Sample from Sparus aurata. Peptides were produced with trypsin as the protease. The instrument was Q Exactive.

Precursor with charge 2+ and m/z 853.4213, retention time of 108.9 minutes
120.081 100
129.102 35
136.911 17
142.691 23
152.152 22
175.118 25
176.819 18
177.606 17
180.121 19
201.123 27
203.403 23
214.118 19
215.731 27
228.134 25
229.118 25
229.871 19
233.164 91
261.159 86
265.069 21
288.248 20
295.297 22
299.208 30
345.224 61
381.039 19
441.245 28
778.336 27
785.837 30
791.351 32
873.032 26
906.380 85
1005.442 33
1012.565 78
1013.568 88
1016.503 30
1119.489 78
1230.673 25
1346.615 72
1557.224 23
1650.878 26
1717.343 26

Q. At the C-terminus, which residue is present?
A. R, that is, arginine.

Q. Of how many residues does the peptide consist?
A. Length: 16 residues.

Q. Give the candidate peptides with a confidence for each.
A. {"LFVGGLNVDTDDDGLR": "near certain"}

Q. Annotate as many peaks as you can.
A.
| m/z | ion |
|---|---|
| 120.081 | Imm-F |
| 233.164 | a2 |
| 261.159 | b2 |
| 906.380 | y8 |
| 1119.489 | y10 |
| 1346.615 | y13 |
| 345.224 | y3 |
| 1005.442 | y9 |
| 791.351 | y7 |
| 175.118 | y1 |
| 228.134 | internal LN |
| 214.118 | internal NV |

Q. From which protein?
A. Heteroous nuclear ribonucleoprotein A0 (HNRNPA0, A0A671YDI5), residues 8 to 23.